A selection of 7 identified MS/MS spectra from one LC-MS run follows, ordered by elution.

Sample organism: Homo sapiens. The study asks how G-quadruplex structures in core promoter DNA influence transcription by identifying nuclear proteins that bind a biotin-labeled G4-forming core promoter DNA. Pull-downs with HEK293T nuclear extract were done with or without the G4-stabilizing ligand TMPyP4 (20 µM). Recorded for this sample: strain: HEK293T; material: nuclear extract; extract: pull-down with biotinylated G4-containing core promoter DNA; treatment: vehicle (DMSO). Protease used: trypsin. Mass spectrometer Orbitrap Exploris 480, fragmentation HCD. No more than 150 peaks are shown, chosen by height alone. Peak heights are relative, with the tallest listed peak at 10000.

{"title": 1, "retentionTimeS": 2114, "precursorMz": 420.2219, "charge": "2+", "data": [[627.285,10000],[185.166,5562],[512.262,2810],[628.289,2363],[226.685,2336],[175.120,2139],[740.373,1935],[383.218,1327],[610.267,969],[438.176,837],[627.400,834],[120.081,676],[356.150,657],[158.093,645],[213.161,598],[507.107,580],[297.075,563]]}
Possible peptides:
* VLEDAHR, probability 0.95
Mods: none
Calculated mass: 838.4297 Da
Precursor mass error: -0.6 ppm
Bond coverage: 4 of 6
Observed mass: 838.429 Da
Fragment annotation: 627.285 is y5, 185.166 is a2, 628.289 is y5 isotope, 175.120 is y1, 740.373 is y6, 383.218 is y3, 610.267 is y5-NH3, 158.093 is y1-NH3, 213.161 is b2

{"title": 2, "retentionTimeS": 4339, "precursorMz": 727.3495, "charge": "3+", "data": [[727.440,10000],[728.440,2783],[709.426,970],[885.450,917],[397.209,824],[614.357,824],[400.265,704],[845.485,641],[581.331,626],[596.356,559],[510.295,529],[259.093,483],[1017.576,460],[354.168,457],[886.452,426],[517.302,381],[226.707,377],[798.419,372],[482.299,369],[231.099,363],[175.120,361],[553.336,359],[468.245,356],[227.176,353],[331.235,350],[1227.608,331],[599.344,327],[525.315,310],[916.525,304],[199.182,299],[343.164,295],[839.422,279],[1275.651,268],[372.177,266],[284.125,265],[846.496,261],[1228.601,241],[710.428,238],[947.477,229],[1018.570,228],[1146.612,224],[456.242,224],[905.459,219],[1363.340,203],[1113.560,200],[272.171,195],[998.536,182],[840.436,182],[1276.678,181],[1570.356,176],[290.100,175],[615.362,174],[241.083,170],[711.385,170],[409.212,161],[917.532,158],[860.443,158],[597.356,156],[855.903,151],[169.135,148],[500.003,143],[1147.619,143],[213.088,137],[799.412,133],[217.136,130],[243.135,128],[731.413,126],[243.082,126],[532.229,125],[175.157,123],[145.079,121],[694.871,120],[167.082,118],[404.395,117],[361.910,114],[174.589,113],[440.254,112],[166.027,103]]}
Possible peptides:
* EELMSSDLEETAGSTSIPKR, probability 0.99
Mods: none
Calculated mass: 2179.0314 Da
Precursor mass error: -2.2 ppm
Bond coverage: 11 of 19
Observed mass: 2179.027 Da
Fragment annotation: 400.265 is y3, 845.485 is y8, 259.093 is b2, 1017.576 is y10, 354.168 is b3-H2O, 231.099 is a2, 175.120 is y1, 916.525 is y9, 839.422 is y16 2+, 1275.651 is y12, 372.177 is b3, 1018.570 is y10 isotope, 1146.612 is y11, 290.100 is internal-SSD, 241.083 is b2-H2O, 917.532 is y9 isotope, 1147.619 is y11 isotope, 694.871 is y13 2+

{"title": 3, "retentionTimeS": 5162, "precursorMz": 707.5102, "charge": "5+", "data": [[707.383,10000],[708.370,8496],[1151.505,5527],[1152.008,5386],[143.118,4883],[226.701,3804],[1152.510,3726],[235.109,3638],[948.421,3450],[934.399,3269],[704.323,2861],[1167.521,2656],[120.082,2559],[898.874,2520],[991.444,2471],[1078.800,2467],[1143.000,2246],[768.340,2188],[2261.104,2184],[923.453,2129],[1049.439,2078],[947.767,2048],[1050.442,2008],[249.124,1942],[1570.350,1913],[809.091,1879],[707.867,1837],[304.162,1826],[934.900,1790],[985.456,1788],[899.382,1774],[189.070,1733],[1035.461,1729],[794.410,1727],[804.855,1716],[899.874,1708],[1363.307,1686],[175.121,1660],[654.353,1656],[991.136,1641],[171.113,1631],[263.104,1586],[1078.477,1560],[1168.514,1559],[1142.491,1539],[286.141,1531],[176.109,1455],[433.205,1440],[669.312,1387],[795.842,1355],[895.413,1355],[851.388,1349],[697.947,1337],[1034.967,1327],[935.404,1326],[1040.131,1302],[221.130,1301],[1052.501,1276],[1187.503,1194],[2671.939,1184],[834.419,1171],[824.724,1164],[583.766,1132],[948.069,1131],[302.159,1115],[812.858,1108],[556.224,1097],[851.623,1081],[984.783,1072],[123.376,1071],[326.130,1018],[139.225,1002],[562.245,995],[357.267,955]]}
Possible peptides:
* MGIDFETGMHIPHSLAGDEATHHTEDAAEEER, probability 0.90
Mods: none
Calculated mass: 3532.5260 Da
Precursor mass error: -3.2 ppm
Bond coverage: 14 of 31
Observed mass: 3532.515 Da
Fragment annotation: 1151.505 is y21 2+, 1152.008 is y21 2+ isotope, 1152.510 is y21 2+ 2nd isotope, 934.399 is y17 2+, 704.323 is y6, 120.082 is imm F, 898.874 is y16 2+, 991.444 is b28 3+, 1143.000 is y21-H2O 2+ isotope, 768.340 is b14-H2O 2+, 1049.439 is y9, 947.767 is y26 3+, 1050.442 is y9 isotope, 304.162 is y2, 934.900 is y17 2+ isotope, 899.382 is y16 2+ isotope, 189.070 is b2, 175.121 is y1, 1142.491 is y21-H2O 2+, 286.141 is internal-GID, 433.205 is y3, 851.388 is y23 3+, 935.404 is y17 2+ 2nd isotope, 302.159 is b3, 812.858 is y14 2+, 326.130 is internal-GMH, 562.245 is y4

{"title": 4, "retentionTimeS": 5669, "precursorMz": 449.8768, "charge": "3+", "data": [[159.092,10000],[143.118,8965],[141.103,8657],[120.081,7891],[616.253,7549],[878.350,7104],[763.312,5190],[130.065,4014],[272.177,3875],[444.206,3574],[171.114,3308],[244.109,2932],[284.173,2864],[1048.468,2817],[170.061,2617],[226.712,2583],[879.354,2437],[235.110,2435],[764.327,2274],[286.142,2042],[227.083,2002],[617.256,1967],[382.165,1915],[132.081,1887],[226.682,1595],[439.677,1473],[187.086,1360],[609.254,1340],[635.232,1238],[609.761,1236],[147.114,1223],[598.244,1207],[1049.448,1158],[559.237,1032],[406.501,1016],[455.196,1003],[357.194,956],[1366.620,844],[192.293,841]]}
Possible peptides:
* IWGLDFGDC[+57.0215]HK, probability 0.99
Mods: carbamidomethylation on C9
Calculated mass: 1346.6078 Da
Precursor mass error: +0.6 ppm
Bond coverage: 9 of 10
Observed mass: 1346.609 Da
Fragment annotation: 159.092 is imm W, 143.118 is internal-GL-CO, 120.081 is imm F, 616.253 is y5, 878.350 is y7, 763.312 is y6, 272.177 is a2, 444.206 is y3, 171.114 is internal-GL, 244.109 is internal-WG, 284.173 is y2, 1048.468 is y9, 879.354 is y7 isotope, 286.142 is internal-GLD, 617.256 is y5 isotope, 382.165 is y6 2+, 439.677 is y7 2+, 609.254 is y10-NH3 2+, 609.761 is y10-NH3 2+ isotope, 147.114 is y1, 598.244 is y5-H2O, 559.237 is y4, 357.194 is b3

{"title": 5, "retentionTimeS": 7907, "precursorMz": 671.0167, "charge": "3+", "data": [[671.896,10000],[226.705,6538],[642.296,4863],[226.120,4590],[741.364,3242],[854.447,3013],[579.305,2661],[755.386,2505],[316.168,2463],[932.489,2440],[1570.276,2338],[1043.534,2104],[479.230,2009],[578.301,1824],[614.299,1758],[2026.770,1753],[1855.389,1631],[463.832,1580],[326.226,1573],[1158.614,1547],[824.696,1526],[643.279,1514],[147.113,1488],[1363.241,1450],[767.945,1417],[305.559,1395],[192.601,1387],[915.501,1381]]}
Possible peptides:
* VPAFYYIPQANDC[+57.0215]LVLK, probability 0.90
Mods: carbamidomethylation on C13
Calculated mass: 2010.0285 Da
Precursor mass error: -0.1 ppm
Bond coverage: 5 of 16
Observed mass: 2010.028 Da
Fragment annotation: 642.296 is internal-PAFYY, 741.364 is b6, 854.447 is b7, 579.305 is y10 2+, 316.168 is internal-PAF, 932.489 is y8, 479.230 is internal-PAFY, 578.301 is b5, 147.113 is y1

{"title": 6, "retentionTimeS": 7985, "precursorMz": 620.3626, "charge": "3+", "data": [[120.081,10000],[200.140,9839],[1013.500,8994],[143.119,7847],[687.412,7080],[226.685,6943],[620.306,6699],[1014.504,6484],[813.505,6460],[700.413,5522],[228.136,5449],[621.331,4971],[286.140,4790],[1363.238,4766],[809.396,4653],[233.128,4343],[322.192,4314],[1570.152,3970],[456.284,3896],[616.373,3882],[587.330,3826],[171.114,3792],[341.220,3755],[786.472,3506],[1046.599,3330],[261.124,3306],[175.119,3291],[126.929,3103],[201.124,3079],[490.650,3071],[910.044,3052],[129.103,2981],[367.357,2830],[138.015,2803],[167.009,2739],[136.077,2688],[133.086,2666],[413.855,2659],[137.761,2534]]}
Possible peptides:
* KDVLMILPYVAIVQEK, probability 0.90
Mods: none
Calculated mass: 1858.0638 Da
Precursor mass error: +1.2 ppm
Bond coverage: 7 of 15
Observed mass: 1858.066 Da
Fragment annotation: 687.412 is y6, 813.505 is b7, 700.413 is b6, 456.284 is b4, 616.373 is y5, 587.330 is b5, 341.220 is internal-IVQ, 786.472 is y7, 1046.599 is y9, 129.103 is y1-H2O, 136.077 is imm Y

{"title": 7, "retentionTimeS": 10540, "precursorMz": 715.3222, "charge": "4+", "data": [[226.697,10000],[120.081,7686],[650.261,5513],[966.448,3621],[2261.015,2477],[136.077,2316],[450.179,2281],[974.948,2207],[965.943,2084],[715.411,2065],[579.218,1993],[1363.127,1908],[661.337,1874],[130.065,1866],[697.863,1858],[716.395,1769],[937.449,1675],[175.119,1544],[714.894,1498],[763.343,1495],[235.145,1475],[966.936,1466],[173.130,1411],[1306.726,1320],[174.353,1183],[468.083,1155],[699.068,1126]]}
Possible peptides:
* ERDLFFELDAMDHLESFIAEC[+57.0215]DR, probability 0.90
Mods: carbamidomethylation on C21
Calculated mass: 2857.2687 Da
Precursor mass error: -3.2 ppm
Bond coverage: 8 of 22
Observed mass: 2857.260 Da
Fragment annotation: 120.081 is imm F, 650.261 is y5, 966.448 is b16-NH3 2+, 450.179 is y3, 974.948 is b16 2+, 965.943 is b16-H2O 2+, 579.218 is y4, 661.337 is b5, 937.449 is b7, 175.119 is y1, 763.343 is y6